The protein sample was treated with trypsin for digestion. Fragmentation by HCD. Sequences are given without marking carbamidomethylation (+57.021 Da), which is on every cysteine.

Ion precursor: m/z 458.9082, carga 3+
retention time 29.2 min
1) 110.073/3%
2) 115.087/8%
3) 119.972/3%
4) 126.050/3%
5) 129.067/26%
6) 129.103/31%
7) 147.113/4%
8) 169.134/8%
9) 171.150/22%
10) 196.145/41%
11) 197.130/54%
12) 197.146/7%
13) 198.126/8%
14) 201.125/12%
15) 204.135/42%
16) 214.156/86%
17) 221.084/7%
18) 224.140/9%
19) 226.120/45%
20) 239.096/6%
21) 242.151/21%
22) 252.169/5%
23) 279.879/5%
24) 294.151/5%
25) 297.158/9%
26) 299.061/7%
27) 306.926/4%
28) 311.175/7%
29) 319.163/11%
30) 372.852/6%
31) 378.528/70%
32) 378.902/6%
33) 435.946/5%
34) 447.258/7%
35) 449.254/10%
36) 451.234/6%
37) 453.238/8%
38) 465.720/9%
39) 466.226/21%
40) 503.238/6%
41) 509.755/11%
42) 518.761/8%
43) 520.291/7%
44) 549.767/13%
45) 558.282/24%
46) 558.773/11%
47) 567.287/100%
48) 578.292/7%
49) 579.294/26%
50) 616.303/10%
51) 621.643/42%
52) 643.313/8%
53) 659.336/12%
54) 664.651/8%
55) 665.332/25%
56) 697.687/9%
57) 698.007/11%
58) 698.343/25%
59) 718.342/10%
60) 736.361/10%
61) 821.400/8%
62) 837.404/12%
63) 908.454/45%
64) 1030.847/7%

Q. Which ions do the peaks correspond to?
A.
129.103 y1-H2O
147.113 y1
198.126 int PQ-CO
204.135 y2
214.156 a2
224.140 b2-H2O
226.120 int PQ
242.151 b2
297.158 int PQA
319.163 y3
378.528 y11^3
447.258 y4
449.254 b4-H2O
453.238 prec-NH3^3
509.755 y10-H2O^2
518.761 y10^2
520.291 b5-H2O
558.282 y11-H2O^2
558.773 y11-NH3^2
567.287 y11^2
578.292 y5
665.332 y6
736.361 y7
908.454 y9

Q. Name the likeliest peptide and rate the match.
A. QIPQATASMKDGK
Assignment confidence: 99%
Close rivals: n/a